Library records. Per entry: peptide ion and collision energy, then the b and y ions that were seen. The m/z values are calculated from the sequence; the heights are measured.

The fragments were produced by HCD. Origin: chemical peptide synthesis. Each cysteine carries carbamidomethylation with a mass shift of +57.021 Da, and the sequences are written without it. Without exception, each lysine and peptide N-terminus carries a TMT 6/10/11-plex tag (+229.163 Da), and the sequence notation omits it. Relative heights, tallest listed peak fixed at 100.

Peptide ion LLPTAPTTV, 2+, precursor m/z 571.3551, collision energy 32
118.086	2	y1
219.134	23	y2
320.182	2	y3
343.254	9	b1
417.234	24	y4
456.338	35	b2
488.271	2	y5
654.439	25	b4
725.476	100	b5
923.576	10	b7
1024.624	1	b8

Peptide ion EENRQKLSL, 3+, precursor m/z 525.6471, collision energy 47
132.102	20	y1
219.134	32	y2
332.218	5	y3
359.213	100	b1
379.703	28	b4^2
443.733	8	b5^2
487.321	6	y6^2
488.255	92	b2
544.343	20	y7^2
602.298	51	b3
608.864	17	y8^2
622.362	7	b6^2
689.476	19	y4
758.399	16	b4
817.534	12	y5
886.458	38	b5

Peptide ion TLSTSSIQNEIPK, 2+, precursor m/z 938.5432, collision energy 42
331.218	50	b1
376.276	39	y1
444.302	26	b2
473.328	100	y2
531.334	21	b3
586.413	5	y3
632.382	14	b4
715.455	2	y4
719.414	20	b5
806.446	31	b6
919.530	8	b7
1047.588	6	b8
1161.631	5	b9
1290.674	3	b10

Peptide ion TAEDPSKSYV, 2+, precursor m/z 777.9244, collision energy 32
331.218	12	b1
402.255	8	b2
531.298	12	b3
594.337	15	b7^2
637.853	14	b8^2
646.325	100	b4
719.385	21	b9^2
725.440	3	y4
812.472	2	y5
830.409	2	b6
909.524	72	y6
1024.551	6	y7
1153.594	3	y8
1224.631	6	y9

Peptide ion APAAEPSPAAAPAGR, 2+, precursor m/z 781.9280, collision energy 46
175.119	37	y1
232.140	8	y2
301.207	100	b1
303.178	4	y3
355.701	3	y8^2
398.260	14	b2
400.230	48	y4
469.297	32	b3
471.267	19	y5
540.334	30	b4
542.305	13	y6
613.342	6	y7
669.377	39	b5
710.394	22	y8
766.430	3	b6
797.426	6	y9
853.462	9	b7
894.479	54	y10
1021.552	2	b9
1023.522	3	y11
1092.589	1	b10
1094.559	4	y12
1165.596	3	y13
1262.649	13	y14